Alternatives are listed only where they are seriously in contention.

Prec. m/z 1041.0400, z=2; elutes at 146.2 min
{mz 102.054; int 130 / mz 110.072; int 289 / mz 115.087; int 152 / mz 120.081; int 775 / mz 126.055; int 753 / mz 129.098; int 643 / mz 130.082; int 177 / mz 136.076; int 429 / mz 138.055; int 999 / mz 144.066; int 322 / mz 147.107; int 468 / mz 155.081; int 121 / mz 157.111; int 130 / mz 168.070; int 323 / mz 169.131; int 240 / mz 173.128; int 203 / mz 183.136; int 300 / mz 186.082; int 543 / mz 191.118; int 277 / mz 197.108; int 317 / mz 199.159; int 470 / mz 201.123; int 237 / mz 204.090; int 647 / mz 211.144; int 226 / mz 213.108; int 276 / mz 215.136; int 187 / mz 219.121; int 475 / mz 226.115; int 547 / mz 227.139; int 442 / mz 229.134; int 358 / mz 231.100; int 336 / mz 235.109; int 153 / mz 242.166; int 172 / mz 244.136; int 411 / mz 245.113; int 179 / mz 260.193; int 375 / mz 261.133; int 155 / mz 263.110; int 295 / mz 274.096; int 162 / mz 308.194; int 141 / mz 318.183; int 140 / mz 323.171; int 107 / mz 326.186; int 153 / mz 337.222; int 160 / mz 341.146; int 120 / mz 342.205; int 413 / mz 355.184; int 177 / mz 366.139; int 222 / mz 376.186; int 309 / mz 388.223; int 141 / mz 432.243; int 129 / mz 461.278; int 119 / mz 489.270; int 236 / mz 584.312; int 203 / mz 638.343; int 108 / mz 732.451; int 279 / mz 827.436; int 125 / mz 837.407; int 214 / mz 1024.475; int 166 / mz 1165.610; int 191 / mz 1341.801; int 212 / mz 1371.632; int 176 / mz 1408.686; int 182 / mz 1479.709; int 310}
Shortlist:
1. LIDFLANEFKDETGIDLK [very likely, 90%]
Chemical formula: C95H149N21O31; Mass error: -3.5 ppm; Share of listed intensity explained: 15%; Bonds covered: 6 of 17; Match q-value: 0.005
Peak labels:
  260.19 y2 +LK
  1165.61 y10
  1408.69 y12 +NE
  1479.71 y13 +A
  342.21 b3 +LID
  489.27 b4 +F
  461.28 a4
  102.05 Imm-E
  120.08 Imm-F

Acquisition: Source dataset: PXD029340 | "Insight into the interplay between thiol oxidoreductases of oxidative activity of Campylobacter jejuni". Sample source (organism): Campylobacter jejuni subsp. jejuni 81116. Recorded for this sample: strain: 81116; genome: CP000814; material: cells; extract: periplasmic proteins (osmotic shock, TCA precipitation); medium: BHI with 5% fetal bovine serum; time: 16-18 h; setting: microaerobic, 37 °C. Proteins were cut into peptides with trypsin. The measurements were made on Q Exactive.